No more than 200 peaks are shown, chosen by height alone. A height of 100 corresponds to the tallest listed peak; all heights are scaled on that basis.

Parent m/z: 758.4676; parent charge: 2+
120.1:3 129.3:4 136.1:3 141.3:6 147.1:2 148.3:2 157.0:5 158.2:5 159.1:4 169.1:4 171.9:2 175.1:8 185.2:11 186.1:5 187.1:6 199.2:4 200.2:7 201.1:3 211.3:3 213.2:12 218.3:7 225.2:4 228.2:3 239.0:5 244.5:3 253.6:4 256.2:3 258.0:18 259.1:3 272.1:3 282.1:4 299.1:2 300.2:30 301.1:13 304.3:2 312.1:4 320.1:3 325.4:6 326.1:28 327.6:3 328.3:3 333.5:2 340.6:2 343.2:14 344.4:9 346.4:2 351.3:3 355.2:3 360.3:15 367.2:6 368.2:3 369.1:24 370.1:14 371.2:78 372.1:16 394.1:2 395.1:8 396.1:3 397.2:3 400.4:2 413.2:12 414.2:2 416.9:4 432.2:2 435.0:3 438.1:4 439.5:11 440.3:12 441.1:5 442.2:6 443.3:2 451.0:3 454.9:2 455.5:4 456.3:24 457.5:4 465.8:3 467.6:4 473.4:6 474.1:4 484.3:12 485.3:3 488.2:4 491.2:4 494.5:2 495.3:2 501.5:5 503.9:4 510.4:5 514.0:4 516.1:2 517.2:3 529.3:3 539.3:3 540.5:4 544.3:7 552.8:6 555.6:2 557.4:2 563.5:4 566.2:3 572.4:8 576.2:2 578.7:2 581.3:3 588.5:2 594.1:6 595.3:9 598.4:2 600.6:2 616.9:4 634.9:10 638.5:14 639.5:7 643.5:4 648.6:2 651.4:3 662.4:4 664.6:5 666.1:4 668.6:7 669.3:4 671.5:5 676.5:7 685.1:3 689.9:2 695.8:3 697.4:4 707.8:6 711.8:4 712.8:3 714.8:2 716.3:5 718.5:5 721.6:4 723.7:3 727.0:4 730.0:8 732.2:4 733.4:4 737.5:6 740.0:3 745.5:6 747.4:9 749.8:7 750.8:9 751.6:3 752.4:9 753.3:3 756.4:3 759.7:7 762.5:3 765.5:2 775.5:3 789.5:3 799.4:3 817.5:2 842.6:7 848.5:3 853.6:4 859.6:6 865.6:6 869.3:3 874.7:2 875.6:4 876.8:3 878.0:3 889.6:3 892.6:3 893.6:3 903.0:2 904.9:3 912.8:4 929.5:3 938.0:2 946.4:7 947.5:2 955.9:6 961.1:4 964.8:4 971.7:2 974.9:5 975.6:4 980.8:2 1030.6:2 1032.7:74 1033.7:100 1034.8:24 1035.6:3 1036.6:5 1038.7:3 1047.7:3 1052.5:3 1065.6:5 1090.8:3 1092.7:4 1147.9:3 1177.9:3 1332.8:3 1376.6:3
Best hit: IADAIPALIVVAPPR, almost certain, 99%
Formula: C71H122N18O18 | Precursor error: +1.4 ppm | Bond coverage: 11 of 14 | Residues the ladder does not order: I1-A2, A7-L8
Fragment annotation:
ion	m/z
b4	371.2
y10	1032.7
b3	300.2
a5	456.3
y3	369.1
b4 13C	372.1
y6	638.5
a4	343.2
y4	440.3
b5	484.3
b2	185.2
b8-18	747.4
y1	175.1
y6 13C	639.5
b5 13C	485.3
b6	581.3
y5	539.3
b8	765.5

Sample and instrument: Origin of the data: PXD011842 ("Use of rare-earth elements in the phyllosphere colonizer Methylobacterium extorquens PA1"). The specimen is from Methylorubrum extorquens PA1. Sample conditions: strain: PA1; material: bacterial cells; setting: in planta (Arabidopsis thaliana phyllosphere). Digested with trypsin. The spectra come from Orbitrap Fusion, and fragmentation was by HCD. The fragment scans are low resolution (about ±0.5 m/z).